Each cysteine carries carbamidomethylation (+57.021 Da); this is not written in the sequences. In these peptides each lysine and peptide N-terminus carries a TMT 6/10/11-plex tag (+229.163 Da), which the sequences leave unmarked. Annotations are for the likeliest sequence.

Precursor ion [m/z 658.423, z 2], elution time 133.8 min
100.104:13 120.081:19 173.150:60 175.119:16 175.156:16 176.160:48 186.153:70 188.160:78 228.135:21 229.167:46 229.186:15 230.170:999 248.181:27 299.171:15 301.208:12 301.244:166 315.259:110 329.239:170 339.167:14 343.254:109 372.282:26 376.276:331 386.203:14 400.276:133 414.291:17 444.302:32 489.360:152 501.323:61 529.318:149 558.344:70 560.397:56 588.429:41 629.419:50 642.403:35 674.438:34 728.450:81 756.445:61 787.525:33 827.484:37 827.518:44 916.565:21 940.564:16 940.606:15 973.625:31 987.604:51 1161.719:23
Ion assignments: y(1) (376.276), y(2) (489.360), y(3) (560.397), y(4) (674.438), y(5) (787.525), y(6) (916.565), y(7) (987.604), b(1) (329.239), b(2) (400.276), b(3) (529.318), b(4) (642.403), b(5) (756.445), b(6) (827.484), b(7) (940.564), a(1) (301.244), a(2) (372.282), a(3) (501.323), a(5) (728.450), int. LN (228.135), int. LNA (299.171), tag ion (230.170)
Proposed sequence: VAELNALK
ID confidence: high
Modifications: only the fixed ones
Formula: C54[13C]8H108N12[15N]2O16
Calculated mass: 1314.8277 Da
Share of listed intensity explained: 73%
Backbone bonds with an ion: 7 of 7
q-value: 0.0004

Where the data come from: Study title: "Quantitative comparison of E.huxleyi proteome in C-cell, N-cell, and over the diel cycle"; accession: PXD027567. The sample is from Emiliania huxleyi. Digestion protease: trypsin. Mass spectrometer Q Exactive HF, fragmentation HCD.